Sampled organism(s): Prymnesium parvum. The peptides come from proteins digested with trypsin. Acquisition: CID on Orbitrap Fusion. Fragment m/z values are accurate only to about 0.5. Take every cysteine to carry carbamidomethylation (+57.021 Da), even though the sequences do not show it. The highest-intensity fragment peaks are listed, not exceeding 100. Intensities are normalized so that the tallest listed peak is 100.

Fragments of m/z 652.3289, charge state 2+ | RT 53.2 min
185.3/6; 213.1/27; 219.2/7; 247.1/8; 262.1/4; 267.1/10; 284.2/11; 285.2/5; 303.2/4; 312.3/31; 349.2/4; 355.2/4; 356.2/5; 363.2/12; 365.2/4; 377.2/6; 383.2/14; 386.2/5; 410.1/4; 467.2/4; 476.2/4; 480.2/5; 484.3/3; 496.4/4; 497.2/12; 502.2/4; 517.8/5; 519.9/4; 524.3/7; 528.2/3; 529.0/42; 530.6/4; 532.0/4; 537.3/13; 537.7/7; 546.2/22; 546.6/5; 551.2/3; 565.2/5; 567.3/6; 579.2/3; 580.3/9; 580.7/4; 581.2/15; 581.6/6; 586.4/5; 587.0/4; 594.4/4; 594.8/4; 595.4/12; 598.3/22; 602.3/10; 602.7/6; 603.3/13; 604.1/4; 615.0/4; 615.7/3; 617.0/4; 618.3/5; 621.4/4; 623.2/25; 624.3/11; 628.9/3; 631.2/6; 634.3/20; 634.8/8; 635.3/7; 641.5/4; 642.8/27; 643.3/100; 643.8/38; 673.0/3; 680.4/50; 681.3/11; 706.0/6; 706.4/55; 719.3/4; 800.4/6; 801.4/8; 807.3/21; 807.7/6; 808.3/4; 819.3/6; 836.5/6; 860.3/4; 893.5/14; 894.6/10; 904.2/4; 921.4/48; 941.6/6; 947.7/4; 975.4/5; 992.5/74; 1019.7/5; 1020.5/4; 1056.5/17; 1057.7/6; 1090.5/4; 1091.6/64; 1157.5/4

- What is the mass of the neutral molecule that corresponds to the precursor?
  Evaluating 2 × (m/z − 1.00728) gives 1302.643 Da.

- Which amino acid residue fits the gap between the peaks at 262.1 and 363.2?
  A difference of 101.1 is observed; it matches threonine (T), residue mass 101.0.

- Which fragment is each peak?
  213.1,b2
262.1,y2
284.2,a3
312.3,b3
355.2,a4
363.2,y3
365.2,b4-18
383.2,b4
480.2,b5-17
497.2,b5
537.3,y10-18^2+
546.2,y10^2+
580.3,b6-18
598.3,b6
603.3,y11^2+
643.3,precursor-18^2+
706.4,y6
807.3,y7
921.4,y8
941.6,b9
975.4,y9-17
992.5,y9
1091.6,y10
1157.5,b11

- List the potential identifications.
  1. VLVANTPMDTDK, probability 99%

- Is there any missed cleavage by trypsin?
  No missed cleavages.

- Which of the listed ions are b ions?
  b2, b3, b4, b5, b6, b9 and b11.

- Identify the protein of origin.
  CCT-beta (AB1Y20_021935, A0AB34JHG8), residues 238 to 249.

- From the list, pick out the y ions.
  y2, y3, y6, y7, y8, y9, y10 and y11.